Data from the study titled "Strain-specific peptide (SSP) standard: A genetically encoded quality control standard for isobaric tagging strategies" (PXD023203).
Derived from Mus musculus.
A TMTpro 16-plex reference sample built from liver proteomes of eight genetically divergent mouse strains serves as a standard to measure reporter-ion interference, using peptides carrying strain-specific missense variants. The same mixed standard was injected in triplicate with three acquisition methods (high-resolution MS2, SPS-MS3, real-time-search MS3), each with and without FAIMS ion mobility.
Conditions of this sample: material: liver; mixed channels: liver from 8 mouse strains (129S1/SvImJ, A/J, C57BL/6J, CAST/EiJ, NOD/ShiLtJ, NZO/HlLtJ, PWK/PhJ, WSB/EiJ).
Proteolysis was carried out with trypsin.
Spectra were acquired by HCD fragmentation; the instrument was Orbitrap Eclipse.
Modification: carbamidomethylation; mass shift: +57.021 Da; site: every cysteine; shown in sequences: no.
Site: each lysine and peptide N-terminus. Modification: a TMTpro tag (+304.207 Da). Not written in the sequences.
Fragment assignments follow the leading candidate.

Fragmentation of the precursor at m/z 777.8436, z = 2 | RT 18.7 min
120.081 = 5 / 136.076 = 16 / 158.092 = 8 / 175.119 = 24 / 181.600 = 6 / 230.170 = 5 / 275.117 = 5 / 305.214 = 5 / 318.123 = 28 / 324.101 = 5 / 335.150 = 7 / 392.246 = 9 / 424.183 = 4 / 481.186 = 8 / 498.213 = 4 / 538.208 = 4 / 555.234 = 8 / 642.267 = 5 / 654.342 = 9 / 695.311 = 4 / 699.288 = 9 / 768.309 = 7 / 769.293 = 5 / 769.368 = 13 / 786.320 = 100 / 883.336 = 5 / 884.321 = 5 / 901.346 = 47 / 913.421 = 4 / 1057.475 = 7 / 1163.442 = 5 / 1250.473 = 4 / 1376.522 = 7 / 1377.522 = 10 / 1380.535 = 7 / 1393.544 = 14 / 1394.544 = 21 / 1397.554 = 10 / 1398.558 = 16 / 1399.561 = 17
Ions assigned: 120.08 = immonium F, 136.08 = immonium Y, 158.09 = y1-NH3, 175.12 = y1, 305.21 = intact tag, 318.12 = y2-NH3, 324.10 = internal-YC, 335.15 = y2, 392.25 = b1, 481.19 = y3-NH3, 498.21 = y3, 538.21 = y4-NH3, 555.23 = y4, 642.27 = y5, 654.34 = b3, 699.29 = y6, 768.31 = y7-H2O, 769.29 = y7-NH3, 769.37 = b4, 786.32 = y7, 883.34 = y8-H2O, 884.32 = y8-NH3, 901.35 = y8, 913.42 = b6, 1057.48 = b8, 1163.44 = y10
Candidate: SFDDSGSGYCR, confident, 99%
Formula: C58[13C]7H96N16[15N]2O24S | Calculated mass: 1553.6741 Da | Error: -0.9 ppm | Explained intensity: 73% | Bonds covered: 9 of 10 | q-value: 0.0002 | Protein: Fatty acid synthase (Fasn, P19096) | Taxon: Mus musculus